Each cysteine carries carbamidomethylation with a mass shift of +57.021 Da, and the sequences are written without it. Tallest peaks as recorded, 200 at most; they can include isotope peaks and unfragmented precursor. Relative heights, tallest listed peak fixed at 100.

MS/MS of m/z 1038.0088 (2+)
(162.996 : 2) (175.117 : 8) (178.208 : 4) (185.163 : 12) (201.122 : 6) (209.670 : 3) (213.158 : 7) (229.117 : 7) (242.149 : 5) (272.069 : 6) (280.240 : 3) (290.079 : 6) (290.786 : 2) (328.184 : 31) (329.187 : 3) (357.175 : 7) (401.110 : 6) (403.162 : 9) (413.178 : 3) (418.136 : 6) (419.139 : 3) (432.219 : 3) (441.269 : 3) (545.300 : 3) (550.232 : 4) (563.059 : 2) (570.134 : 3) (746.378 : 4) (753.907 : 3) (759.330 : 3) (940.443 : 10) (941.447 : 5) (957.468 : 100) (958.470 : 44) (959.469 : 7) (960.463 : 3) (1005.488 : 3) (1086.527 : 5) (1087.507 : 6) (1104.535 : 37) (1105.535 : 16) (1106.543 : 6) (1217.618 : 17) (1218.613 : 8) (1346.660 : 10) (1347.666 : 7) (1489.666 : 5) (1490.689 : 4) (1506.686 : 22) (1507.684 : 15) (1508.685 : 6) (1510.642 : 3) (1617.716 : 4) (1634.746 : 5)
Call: VIDLQCELFPNNSLQER (0.99)
Molecular formula: C89H143N25O30S
Precursor mass error: -5.9 ppm
Share of listed intensity explained: 91%
Source protein: Putative cysteine ligase BshC (bshC, A5F9Z4)
Taxon: Flavobacterium johnsoniae
Neutral mass: 2074.003 Da
Order not shown by the fragments: V1-I2, P10-N11, N12-S13, Q15-E16
Marked peaks:
y1 175.117
a2 185.163
int(SL) 201.122
b2 213.158
int(ID) 229.117
int(LQ) 242.149
int(CE-H2O) 272.069
int(CE) 290.079
b3 328.184
b3+i 329.187
int(DLQ) 357.175
int(CEL) 403.162
int(PNNS) 413.178
int(QCE) 418.136
int(QCE)+i 419.139
y3 432.219
b4 441.269
y4 545.300
int(CELF) 550.232
y6 746.378
y8-NH3 940.443
y8-NH3+i 941.447
y8 957.468
y8+i 958.470
y8+2i 959.469
y9-H2O 1086.527
y9-NH3 1087.507
y9 1104.535
y9+i 1105.535
y9+2i 1106.543
y10 1217.618
y10+i 1218.613
y11 1346.660
y11+i 1347.666
y12-NH3 1489.666
y12 1506.686
y12+i 1507.684
y12+2i 1508.685
y13-NH3 1617.716
y13 1634.746

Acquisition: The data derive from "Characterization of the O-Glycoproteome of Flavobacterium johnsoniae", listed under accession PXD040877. Source organism: Flavobacterium johnsoniae UW101. Sample details: strain: UW101; material: soluble fraction; extract: SDS-PAGE gel bands, trypsin digest. Digestion was done with trypsin. Source instrument: Orbitrap Fusion Lumos.